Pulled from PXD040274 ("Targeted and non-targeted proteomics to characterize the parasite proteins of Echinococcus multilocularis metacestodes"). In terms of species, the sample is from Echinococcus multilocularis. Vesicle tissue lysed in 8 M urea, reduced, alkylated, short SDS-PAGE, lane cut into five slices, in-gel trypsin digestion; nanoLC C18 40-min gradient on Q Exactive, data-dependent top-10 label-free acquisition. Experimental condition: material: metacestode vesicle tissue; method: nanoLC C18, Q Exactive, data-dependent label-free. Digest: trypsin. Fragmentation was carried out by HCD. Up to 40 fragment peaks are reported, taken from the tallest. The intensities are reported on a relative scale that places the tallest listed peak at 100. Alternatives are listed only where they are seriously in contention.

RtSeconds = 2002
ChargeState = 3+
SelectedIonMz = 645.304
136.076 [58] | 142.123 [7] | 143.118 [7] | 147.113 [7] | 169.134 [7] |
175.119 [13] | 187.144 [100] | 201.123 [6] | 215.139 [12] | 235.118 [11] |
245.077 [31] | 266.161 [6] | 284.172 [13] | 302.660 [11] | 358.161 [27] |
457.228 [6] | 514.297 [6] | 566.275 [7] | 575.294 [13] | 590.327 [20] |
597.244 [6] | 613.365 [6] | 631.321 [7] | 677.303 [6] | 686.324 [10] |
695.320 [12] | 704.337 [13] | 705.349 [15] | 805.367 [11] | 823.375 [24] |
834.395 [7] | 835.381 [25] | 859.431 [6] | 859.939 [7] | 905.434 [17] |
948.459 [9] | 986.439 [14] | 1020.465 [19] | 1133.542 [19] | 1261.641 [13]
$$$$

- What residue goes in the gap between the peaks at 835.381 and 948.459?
  The gap equals 113.078 and corresponds to leucine or isoleucine (L/I), which has a residue mass of 113.084.

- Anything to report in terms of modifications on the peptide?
  None.

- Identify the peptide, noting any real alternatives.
  HPLSMEQYLMEGSFHK (99%)

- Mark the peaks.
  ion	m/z
immonium Y	136.08
y1	147.11
b2	235.12
y2-H2O	266.16
y2	284.17
b5	566.28
y5	575.29
b6-H2O	677.30
y6-H2O	686.32
b6	695.32
y6	704.34
b7-H2O	805.37
b7	823.38
y7	835.38
y8	948.46
b8	986.44
Another precursor seems to contribute: TIDELVKLDAEDSSLQR, charge 3, m/z 644.67; its peaks: y1 175.12, b2 215.14, y5 590.33, y6 705.35, y7 834.40, y8 905.43, y9 1020.47, y10 1133.54, y11 1261.64